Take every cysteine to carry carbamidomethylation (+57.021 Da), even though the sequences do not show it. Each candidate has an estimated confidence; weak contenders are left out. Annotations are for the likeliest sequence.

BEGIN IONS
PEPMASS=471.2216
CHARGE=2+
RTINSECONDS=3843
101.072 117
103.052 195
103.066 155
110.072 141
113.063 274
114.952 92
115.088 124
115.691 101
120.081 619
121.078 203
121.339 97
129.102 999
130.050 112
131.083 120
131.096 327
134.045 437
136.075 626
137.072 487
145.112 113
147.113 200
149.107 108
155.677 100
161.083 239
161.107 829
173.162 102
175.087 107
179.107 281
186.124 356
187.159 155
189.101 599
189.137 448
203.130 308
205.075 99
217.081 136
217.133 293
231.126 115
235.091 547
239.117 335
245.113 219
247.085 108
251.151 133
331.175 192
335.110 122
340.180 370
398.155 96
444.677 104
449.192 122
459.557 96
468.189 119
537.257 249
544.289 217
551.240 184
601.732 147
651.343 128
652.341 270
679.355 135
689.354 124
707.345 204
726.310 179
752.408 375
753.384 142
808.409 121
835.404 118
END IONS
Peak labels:
- 134.045: y1
- 235.091: y2
- 398.155: y3
- 186.124: b2
- 544.289: b6
- 707.345: b7
- 808.409: b8
- 217.081: y2-H2O
- 679.355: a7
- 120.081: immonium F
- 136.075: immonium Y
Rank 1: GKGPGFYTD - 0.95
Modified residues: none
Precursor error: -0.4 ppm
Intensity explained: 23%
Bond coverage: 4 of 8
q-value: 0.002
From protein: Uncharacterized protein (LOC112292873, A9TKC4)
Location: 2-10
Species: Physcomitrium patens
Measured neutral mass: 940.429 Da
Order taken from the database: G1-K2, G3-F6

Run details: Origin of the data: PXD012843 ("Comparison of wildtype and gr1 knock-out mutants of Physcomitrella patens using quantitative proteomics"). The sample material stems from Physcomitrium patens. Sample details: material: protonema; treatment: low light; mixed genotypes: wild type background (plastid roGFP2 sensor line) and gr1 knockout. Digestion enzyme: trypsin. For these measurements the instrument was Q Exactive and fragmentation was done by HCD.